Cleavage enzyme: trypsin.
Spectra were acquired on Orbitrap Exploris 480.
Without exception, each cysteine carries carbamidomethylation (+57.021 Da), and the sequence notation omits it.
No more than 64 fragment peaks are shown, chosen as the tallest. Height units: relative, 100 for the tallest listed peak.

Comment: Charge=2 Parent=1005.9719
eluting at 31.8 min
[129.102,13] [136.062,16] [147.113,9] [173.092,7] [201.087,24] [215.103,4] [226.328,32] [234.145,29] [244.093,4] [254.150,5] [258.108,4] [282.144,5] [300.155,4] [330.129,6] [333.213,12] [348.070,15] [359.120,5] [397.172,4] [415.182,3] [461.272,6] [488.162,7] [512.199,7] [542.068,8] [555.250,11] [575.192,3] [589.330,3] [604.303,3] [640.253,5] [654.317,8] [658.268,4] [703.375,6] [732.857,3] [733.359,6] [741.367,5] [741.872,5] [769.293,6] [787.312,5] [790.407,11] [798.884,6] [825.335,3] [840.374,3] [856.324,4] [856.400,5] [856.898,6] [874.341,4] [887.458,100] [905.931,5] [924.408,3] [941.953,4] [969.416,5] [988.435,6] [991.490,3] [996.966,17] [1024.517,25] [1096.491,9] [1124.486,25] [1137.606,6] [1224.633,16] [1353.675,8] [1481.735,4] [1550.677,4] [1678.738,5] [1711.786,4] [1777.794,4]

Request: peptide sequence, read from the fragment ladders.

The neutral mass calculated from the precursor m/z 1005.9719 and charge 2+ is 2009.929 Da.

y ladder, read from the C-terminal end, beginning with water plus a proton (19.018):
y1 147.113: +128.095 = K
y2 234.145: +87.032 = S
y3 333.213: +99.068 = V
y4 461.272: +128.059 = Q
y5 589.330: +128.058 = Q
y6 703.375: +114.045 = N
y7 790.407: +87.032 = S
y8 887.458: +97.051 = P
y9 1024.517: +137.059 = H
y10 1137.606: +113.089 = L/I
y11 1224.633: +87.027 = S
y12 1353.675: +129.042 = E
y13 1481.735: +128.060 = Q
y15 1711.786: +230.051 = tentatively D + D
From the final y ion to the whole peptide (MH+): 299.15 = a gap (could be L/I + W, in either order)

Starting from a proton (1.007), the b series reads from the N-terminus:
b2 201.087: +200.080 = a gap (could be A + E, in either order)
b3 300.155: +99.068 = V
b4 415.182: +115.027 = D
b6 658.268: +243.086 = a gap (could be D + Q, or E + N, or G + W, in either order)
b7 787.312: +129.044 = E
b8 874.341: +87.029 = S
b10 1124.486: +250.145 = a gap (could be H + L/I, in either order)
b? 1550.677: +426.191 = a gap, not read here
b? 1678.738: +128.061 = Q
b? 1777.794: +99.056 = V
MH+ minus water minus the last b ion: 215.13 = a gap (could be K + S, in either order)

Joining the ladders at b 415.182 and y 1481.735: 115.03 = D

Sequence with mass gaps: [200.080 Da]VDDQESLHPSNQQVSK. Mass does not tell L from I, so L stands for either.

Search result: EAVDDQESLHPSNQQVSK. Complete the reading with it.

200.080: EA, 200.080 by calculation
Whole peptide: calculated 2009.929 Da, measured 2009.929.

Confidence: confident
Peak assignments: 129.102 is y1-H2O; 147.113 is y1; 173.092 is a2; 201.087 is b2; 215.103 is int. VD; 234.145 is y2; 244.093 is int. DQ; 258.108 is int. QE; 282.144 is b3-H2O; 300.155 is b3; 330.129 is int. VDD; 333.213 is y3; 359.120 is int. DDQ; 397.172 is b4-H2O; 415.182 is b4; 461.272 is y4; 488.162 is int. DDQE; 512.199 is b5-H2O; 555.250 is int. PSNQQ; 589.330 is y5; 604.303 is y11-NH3++; 640.253 is b6-H2O; 654.317 is int. PSNQQV; 658.268 is b6; 703.375 is y6; 732.857 is y13-NH3++; 741.367 is y13++; 741.872 is y13++ 13C; 769.293 is b7-H2O; 787.312 is b7; 790.407 is y7; 798.884 is y14++; 856.324 is b8-H2O; 856.400 is y15++; 856.898 is y15++ 13C; 874.341 is b8; 887.458 is y8; 905.931 is y16++; 924.408 is b17-NH3++; 969.416 is b9-H2O; 996.966 is precursor-H2O++; 1024.517 is y9; 1096.491 is a10; 1124.486 is b10; 1137.606 is y10; 1224.633 is y11; 1353.675 is y12; 1481.735 is y13; 1550.677 is b14; 1678.738 is b15; 1711.786 is y15; 1777.794 is b16